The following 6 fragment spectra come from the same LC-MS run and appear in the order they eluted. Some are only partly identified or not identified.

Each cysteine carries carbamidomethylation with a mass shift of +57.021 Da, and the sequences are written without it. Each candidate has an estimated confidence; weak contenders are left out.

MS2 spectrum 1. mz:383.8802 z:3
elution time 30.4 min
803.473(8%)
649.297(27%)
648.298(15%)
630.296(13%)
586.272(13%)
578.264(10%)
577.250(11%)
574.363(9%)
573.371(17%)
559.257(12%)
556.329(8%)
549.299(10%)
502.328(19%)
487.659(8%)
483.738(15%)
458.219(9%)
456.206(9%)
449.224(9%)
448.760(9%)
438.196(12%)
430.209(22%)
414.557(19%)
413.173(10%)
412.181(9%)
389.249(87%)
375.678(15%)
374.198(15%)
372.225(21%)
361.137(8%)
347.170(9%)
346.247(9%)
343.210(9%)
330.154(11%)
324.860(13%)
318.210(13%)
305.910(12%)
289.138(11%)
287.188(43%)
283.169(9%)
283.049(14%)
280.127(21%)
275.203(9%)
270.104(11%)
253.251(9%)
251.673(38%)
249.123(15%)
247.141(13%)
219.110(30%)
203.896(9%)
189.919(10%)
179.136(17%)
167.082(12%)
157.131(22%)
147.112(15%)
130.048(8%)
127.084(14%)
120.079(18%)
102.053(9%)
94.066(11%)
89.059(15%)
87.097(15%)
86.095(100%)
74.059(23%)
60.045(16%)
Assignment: FAAGTEAIAK(+43.01)K (0.80) or FAAGTEAIAKK(+43.01) (0.05)
Fragment assignments, taking the likeliest candidate:
803.473(8%) y7
649.297(27%) ?
648.298(15%) b7
630.296(13%) b7-H2O
586.272(13%) ?
578.264(10%) ?
577.250(11%) b6
574.363(9%) ?
573.371(17%) y5
559.257(12%) b6-H2O
556.329(8%) ?
549.299(10%) ?
502.328(19%) y4
487.659(8%) ?
483.738(15%) ?
458.219(9%) ?
456.206(9%) ?
449.224(9%) ?
448.760(9%) ?
438.196(12%) ?
430.209(22%) b5-H2O
414.557(19%) ?
413.173(10%) ?
412.181(9%) ?
389.249(87%) y3
375.678(15%) ?
374.198(15%) ?
372.225(21%) y3-NH3
361.137(8%) ?
347.170(9%) b4
346.247(9%) ?
343.210(9%) ?
330.154(11%) ?
324.860(13%) ?
318.210(13%) y2
305.910(12%) ?
289.138(11%) ?
287.188(43%) y5(2+)
283.169(9%) ?
283.049(14%) ?
280.127(21%) ?
275.203(9%) ?
270.104(11%) ?
253.251(9%) ?
251.673(38%) y4(2+)
249.123(15%) ?
247.141(13%) ?
219.110(30%) b2
203.896(9%) ?
189.919(10%) ?
179.136(17%) ?
167.082(12%) ?
157.131(22%) ?
147.112(15%) y1
130.048(8%) ?
127.084(14%) ?
120.079(18%) immonium F
102.053(9%) immonium E
94.066(11%) ?
89.059(15%) ?
87.097(15%) immonium L/I iso1
86.095(100%) immonium L/I
74.059(23%) y1(2+)
60.045(16%) ?

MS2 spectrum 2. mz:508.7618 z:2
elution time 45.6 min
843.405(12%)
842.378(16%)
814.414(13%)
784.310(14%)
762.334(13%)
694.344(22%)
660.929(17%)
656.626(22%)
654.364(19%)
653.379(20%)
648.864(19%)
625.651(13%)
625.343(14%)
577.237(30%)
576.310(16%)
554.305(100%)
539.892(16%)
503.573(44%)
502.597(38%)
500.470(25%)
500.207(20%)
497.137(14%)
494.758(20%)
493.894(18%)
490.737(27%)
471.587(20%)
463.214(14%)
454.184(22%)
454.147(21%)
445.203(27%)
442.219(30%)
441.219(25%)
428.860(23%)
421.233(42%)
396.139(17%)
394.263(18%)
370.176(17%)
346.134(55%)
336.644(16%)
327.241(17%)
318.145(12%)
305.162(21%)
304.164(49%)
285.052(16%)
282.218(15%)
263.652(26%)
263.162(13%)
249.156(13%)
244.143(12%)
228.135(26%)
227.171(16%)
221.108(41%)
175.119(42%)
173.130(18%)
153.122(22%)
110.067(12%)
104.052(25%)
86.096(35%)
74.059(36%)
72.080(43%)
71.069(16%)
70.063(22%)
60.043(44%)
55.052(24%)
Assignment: (+27.99)-FSTVIHER (0.90)
Mods: formylation on the N-terminus
Fragment assignments:
843.405(12%) ?
842.378(16%) ?
814.414(13%) ?
784.310(14%) ?
762.334(13%) ?
694.344(22%) ?
660.929(17%) ?
656.626(22%) ?
654.364(19%) ?
653.379(20%) y5
648.864(19%) ?
625.651(13%) ?
625.343(14%) ?
577.237(30%) ?
576.310(16%) b5
554.305(100%) y4
539.892(16%) ?
503.573(44%) ?
502.597(38%) ?
500.470(25%) ?
500.207(20%) ?
497.137(14%) ?
494.758(20%) ?
493.894(18%) ?
490.737(27%) ?
471.587(20%) ?
463.214(14%) b4
454.184(22%) ?
454.147(21%) ?
445.203(27%) b4-H2O
442.219(30%) ?
441.219(25%) y3
428.860(23%) ?
421.233(42%) y7(2+)
396.139(17%) ?
394.263(18%) ?
370.176(17%) ?
346.134(55%) b3-H2O
336.644(16%) ?
327.241(17%) ?
318.145(12%) ?
305.162(21%) ?
304.164(49%) y2
285.052(16%) ?
282.218(15%) ?
263.652(26%) ?
263.162(13%) ?
249.156(13%) ?
244.143(12%) ?
228.135(26%) ?
227.171(16%) ?
221.108(41%) ?
175.119(42%) y1
173.130(18%) ?
153.122(22%) ?
110.067(12%) ?
104.052(25%) ?
86.096(35%) immonium L/I
74.059(36%) ?
72.080(43%) immonium V
71.069(16%) ?
70.063(22%) ?
60.043(44%) ?
55.052(24%) ?

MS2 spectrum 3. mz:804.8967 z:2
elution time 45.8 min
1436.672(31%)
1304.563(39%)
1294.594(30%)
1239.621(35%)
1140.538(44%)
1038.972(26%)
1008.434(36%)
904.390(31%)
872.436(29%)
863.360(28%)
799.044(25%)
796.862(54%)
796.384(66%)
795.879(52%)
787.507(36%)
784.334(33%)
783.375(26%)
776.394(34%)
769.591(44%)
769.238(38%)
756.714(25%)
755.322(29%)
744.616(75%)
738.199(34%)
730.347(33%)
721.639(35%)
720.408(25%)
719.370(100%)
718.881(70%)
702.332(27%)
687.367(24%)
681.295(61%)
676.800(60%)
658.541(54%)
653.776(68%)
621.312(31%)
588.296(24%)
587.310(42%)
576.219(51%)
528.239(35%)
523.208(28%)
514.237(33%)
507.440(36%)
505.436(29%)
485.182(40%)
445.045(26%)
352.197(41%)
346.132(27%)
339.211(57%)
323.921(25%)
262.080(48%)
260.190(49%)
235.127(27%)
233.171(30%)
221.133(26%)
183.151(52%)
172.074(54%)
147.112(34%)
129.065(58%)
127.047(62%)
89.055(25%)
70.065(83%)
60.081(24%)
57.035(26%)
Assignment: GNPTVEVDVGLSNGTK, carrying a sodium ion in place of a proton (+21.982 Da) at an undetermined site (0.30)
Fragment assignments:
1436.672(31%) ?
1304.563(39%) ?
1294.594(30%) ?
1239.621(35%) y12
1140.538(44%) y11
1038.972(26%) ?
1008.434(36%) ?
904.390(31%) ?
872.436(29%) ?
863.360(28%) ?
799.044(25%) ?
796.862(54%) ?
796.384(66%) precursor-NH3(2+)
795.879(52%) precursor-H2O(2+)
787.507(36%) ?
784.334(33%) ?
783.375(26%) ?
776.394(34%) y15(2+)
769.591(44%) ?
769.238(38%) ?
756.714(25%) ?
755.322(29%) ?
744.616(75%) ?
738.199(34%) ?
730.347(33%) ?
721.639(35%) ?
720.408(25%) ?
719.370(100%) y14(2+)
718.881(70%) ?
702.332(27%) ?
687.367(24%) ?
681.295(61%) ?
676.800(60%) ?
658.541(54%) ?
653.776(68%) ?
621.312(31%) ?
588.296(24%) ?
587.310(42%) ?
576.219(51%) ?
528.239(35%) ?
523.208(28%) ?
514.237(33%) ?
507.440(36%) ?
505.436(29%) ?
485.182(40%) ?
445.045(26%) ?
352.197(41%) ?
346.132(27%) ?
339.211(57%) ?
323.921(25%) ?
262.080(48%) ?
260.190(49%) ?
235.127(27%) ?
233.171(30%) ?
221.133(26%) ?
183.151(52%) ?
172.074(54%) b2
147.112(34%) y1
129.065(58%) ?
127.047(62%) ?
89.055(25%) ?
70.065(83%) immonium P
60.081(24%) ?
57.035(26%) ?

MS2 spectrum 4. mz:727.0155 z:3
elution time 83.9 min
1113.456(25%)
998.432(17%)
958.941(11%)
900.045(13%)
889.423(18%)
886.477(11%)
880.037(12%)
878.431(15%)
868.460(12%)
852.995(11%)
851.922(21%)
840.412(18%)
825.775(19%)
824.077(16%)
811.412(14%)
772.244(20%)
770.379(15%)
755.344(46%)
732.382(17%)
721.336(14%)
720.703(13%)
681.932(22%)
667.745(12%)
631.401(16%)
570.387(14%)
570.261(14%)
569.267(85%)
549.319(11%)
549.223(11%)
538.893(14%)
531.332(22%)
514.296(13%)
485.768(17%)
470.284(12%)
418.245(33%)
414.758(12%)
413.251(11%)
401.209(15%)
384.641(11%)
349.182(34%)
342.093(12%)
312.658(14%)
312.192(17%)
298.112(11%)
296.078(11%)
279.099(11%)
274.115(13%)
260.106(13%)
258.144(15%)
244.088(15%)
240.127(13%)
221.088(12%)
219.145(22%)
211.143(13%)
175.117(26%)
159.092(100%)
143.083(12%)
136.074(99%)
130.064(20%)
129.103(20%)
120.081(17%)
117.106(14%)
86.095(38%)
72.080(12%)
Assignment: FVK(+43.01)LVSWYDNEWGYSSR (0.75) or (+43.01)-FVKLVSWYDNEWGYSSR (0.10)
Fragment assignments, taking the likeliest candidate:
1113.456(25%) y9
998.432(17%) y8
958.941(11%) ?
900.045(13%) ?
889.423(18%) ?
886.477(11%) b7-NH3
880.037(12%) ?
878.431(15%) ?
868.460(12%) ?
852.995(11%) ?
851.922(21%) ?
840.412(18%) ?
825.775(19%) ?
824.077(16%) ?
811.412(14%) ?
772.244(20%) ?
770.379(15%) ?
755.344(46%) y6
732.382(17%) ?
721.336(14%) precursor-NH3(3+)
720.703(13%) ?
681.932(22%) ?
667.745(12%) ?
631.401(16%) ?
570.387(14%) ?
570.261(14%) ?
569.267(85%) y5
549.319(11%) ?
549.223(11%) ?
538.893(14%) ?
531.332(22%) b4
514.296(13%) b4-NH3
485.768(17%) ?
470.284(12%) ?
418.245(33%) b3
414.758(12%) ?
413.251(11%) ?
401.209(15%) ?
384.641(11%) ?
349.182(34%) y3
342.093(12%) ?
312.658(14%) ?
312.192(17%) ?
298.112(11%) ?
296.078(11%) ?
279.099(11%) internal YD
274.115(13%) ?
260.106(13%) ?
258.144(15%) ?
244.088(15%) ?
240.127(13%) ?
221.088(12%) ?
219.145(22%) a2
211.143(13%) ?
175.117(26%) y1
159.092(100%) immonium W
143.083(12%) ?
136.074(99%) immonium Y
130.064(20%) ?
129.103(20%) ?
120.081(17%) immonium F
117.106(14%) ?
86.095(38%) immonium L/I
72.080(12%) immonium V

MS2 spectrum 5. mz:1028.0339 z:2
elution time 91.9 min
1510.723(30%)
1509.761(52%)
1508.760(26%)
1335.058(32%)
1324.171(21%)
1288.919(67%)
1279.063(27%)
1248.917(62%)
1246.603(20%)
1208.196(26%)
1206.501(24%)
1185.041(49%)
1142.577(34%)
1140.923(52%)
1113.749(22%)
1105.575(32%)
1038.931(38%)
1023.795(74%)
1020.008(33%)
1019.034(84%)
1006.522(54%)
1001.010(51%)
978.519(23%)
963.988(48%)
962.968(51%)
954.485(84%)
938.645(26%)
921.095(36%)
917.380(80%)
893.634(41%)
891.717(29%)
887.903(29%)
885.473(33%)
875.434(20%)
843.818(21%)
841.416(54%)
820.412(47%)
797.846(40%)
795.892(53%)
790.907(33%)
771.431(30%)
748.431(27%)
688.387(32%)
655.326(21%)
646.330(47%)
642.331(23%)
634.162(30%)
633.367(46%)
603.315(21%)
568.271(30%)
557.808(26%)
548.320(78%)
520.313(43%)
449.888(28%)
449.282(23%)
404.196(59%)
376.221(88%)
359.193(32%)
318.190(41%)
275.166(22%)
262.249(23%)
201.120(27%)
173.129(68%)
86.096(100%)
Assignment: unknown

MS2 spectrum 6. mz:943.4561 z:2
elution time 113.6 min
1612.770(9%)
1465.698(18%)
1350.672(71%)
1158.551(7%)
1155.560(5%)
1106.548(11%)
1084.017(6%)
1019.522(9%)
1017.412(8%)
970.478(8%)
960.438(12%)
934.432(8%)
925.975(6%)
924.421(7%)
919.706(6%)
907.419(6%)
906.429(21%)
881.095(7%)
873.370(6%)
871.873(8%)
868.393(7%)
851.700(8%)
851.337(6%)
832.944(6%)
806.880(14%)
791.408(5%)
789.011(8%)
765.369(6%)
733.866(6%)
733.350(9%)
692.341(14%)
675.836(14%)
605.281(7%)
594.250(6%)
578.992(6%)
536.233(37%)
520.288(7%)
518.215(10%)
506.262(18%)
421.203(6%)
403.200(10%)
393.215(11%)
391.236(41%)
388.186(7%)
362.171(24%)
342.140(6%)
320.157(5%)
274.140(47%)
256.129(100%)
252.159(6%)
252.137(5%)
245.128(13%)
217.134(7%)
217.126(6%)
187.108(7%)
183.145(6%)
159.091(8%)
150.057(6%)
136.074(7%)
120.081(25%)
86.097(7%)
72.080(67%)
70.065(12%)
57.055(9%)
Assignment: SSVFDPFSLDVWDPFK (0.99)
Mods: none | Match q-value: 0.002
Fragment assignments:
1612.770(9%) y13
1465.698(18%) y12
1350.672(71%) y11
1158.551(7%) ?
1155.560(5%) ?
1106.548(11%) y9
1084.017(6%) ?
1019.522(9%) y8
1017.412(8%) ?
970.478(8%) ?
960.438(12%) ?
934.432(8%) precursor-H2O(2+)
925.975(6%) ?
924.421(7%) ?
919.706(6%) ?
907.419(6%) ?
906.429(21%) y7
881.095(7%) ?
873.370(6%) ?
871.873(8%) ?
868.393(7%) ?
851.700(8%) ?
851.337(6%) ?
832.944(6%) ?
806.880(14%) y13(2+)
791.408(5%) y6
789.011(8%) ?
765.369(6%) ?
733.866(6%) ?
733.350(9%) y12(2+)
692.341(14%) y5
675.836(14%) y11(2+)
605.281(7%) ?
594.250(6%) ?
578.992(6%) ?
536.233(37%) b5
520.288(7%) ?
518.215(10%) b5-H2O
506.262(18%) y4
421.203(6%) b4
403.200(10%) b4-H2O
393.215(11%) a4
391.236(41%) y3
388.186(7%) ?
362.171(24%) internal VFD
342.140(6%) ?
320.157(5%) ?
274.140(47%) b3
256.129(100%) b3-H2O
252.159(6%) ?
252.137(5%) ?
245.128(13%) internal PF
217.134(7%) internal PF-CO
217.126(6%) ?
187.108(7%) internal SV
183.145(6%) ?
159.091(8%) immonium W
150.057(6%) ?
136.074(7%) ?
120.081(25%) immonium F
86.097(7%) immonium L/I
72.080(67%) immonium V
70.065(12%) immonium P
57.055(9%) ?

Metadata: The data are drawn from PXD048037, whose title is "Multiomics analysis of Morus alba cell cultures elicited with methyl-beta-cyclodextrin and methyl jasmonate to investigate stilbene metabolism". Organism of origin: Morus alba. The proteins underwent trypsin digestion. Instrument = 6550 iFunnel Q-TOF LC/MS; fragmentation = CID.